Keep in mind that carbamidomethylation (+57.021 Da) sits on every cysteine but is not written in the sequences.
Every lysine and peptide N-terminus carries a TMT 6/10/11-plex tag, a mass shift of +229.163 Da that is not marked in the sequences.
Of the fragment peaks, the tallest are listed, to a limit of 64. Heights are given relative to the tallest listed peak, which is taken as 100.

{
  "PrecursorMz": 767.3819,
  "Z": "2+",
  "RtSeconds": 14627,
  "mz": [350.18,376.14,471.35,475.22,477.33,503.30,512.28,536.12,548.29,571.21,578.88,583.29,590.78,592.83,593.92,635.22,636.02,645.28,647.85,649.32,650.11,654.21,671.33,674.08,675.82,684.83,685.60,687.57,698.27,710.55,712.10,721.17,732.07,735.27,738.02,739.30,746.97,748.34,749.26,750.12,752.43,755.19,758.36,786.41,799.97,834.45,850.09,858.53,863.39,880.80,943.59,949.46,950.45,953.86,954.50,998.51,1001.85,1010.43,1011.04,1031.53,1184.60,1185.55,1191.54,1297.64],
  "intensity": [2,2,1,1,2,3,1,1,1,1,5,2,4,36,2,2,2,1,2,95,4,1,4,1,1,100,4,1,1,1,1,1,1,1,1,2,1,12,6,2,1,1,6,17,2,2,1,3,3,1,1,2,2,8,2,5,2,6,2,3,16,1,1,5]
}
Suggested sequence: LCPADPDWIAF - 0.90
Calculated monoisotopic mass: 1532.7536 Da
Backbone bonds with an ion: 6 of 10
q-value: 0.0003
Protein match: dipeptidyl-peptidase IV (Dpp8, A6J5D8)
Neutral mass: 1532.749 Da
Peak assignments:
- y3 +IAF, 350.18
- y6 +PDW, 748.34
- y7 +D, 863.39
- y9 +PA, 1031.53
- b2 +LC, 503.30
- b4 +PA, 671.33
- b5 +D, 786.41
- b7 +PD, 998.51
- b8 +W, 1184.60
- b9 +I, 1297.64
- b3-NH3, 583.29
- y6 M+1, 749.26
- b8 M+1, 1185.55

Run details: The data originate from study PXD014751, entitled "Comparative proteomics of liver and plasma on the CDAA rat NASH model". The sample was obtained from Rattus norvegicus. Experimental condition: strain: Han Wistar (RjHan:WI); time: 12 weeks on diet; diet: CDAA and CSAA animals mixed in one TMT plex. The sample was digested using trypsin. Spectra were acquired by CID fragmentation; the instrument was Orbitrap Fusion Lumos. Expect fragment mass errors of up to 0.5 m/z.